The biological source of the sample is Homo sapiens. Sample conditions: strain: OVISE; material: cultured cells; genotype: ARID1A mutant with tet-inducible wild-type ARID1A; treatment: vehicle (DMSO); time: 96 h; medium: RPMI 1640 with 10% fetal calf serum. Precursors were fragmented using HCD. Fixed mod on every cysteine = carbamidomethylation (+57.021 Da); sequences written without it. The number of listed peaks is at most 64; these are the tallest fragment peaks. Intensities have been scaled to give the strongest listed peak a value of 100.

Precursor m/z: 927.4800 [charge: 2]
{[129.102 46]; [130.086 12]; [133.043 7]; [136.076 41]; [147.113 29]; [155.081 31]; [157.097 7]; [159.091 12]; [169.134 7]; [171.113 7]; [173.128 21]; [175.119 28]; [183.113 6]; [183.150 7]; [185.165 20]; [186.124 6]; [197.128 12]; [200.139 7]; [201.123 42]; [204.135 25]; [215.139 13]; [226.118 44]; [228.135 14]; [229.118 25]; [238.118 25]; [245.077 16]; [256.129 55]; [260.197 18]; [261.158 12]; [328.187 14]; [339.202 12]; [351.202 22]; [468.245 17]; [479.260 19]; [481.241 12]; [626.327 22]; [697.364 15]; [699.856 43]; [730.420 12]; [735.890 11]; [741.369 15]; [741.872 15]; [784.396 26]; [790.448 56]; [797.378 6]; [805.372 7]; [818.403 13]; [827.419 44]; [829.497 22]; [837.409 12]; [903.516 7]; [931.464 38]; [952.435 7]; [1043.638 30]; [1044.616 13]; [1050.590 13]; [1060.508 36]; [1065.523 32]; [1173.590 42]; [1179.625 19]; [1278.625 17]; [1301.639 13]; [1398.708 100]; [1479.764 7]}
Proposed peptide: LSPGTPQLEFSAFGAFGK
Posterior probability: 0.99
Not ruled out: none close
Modified residues: none | Error: +5.1 ppm | Organism: Homo sapiens | Residues the ladder does not order: L1-S2, P3-T5, G14-A15
Fragment annotation: [(1398.708, "y13"), (256.129, "internal PGT"), (129.102, "y1-18"), (226.118, "internal PQ"), (827.419, "y16^2"), (699.856, "y13^2"), (201.123, "b2"), (1173.590, "y11"), (931.464, "y9"), (1060.508, "y10"), (155.081, "internal PG"), (147.113, "y1"), (784.396, "y8"), (238.118, "internal PGT-18"), (204.135, "y2"), (626.327, "y6"), (351.202, "y3"), (173.128, "a2"), (479.260, "y5"), (468.245, "internal PQLE"), (741.872, "y14-17^2"), (741.369, "y14-18^2"), (697.364, "y7"), (818.403, "y16-18^2"), (1301.639, "y12"), (481.241, "internal PGTPQ"), (130.086, "y1-17"), (339.202, "internal PQL"), (183.113, "b2-18"), (186.124, "y2-18")]
Another precursor seems to contribute: DLFGDKEFLPQSAFLK (2+, m/z 927.98): b2 229.118, y2 260.197, y7 790.448, b7 805.372, b8 952.435, y9 1050.590, b9 1065.523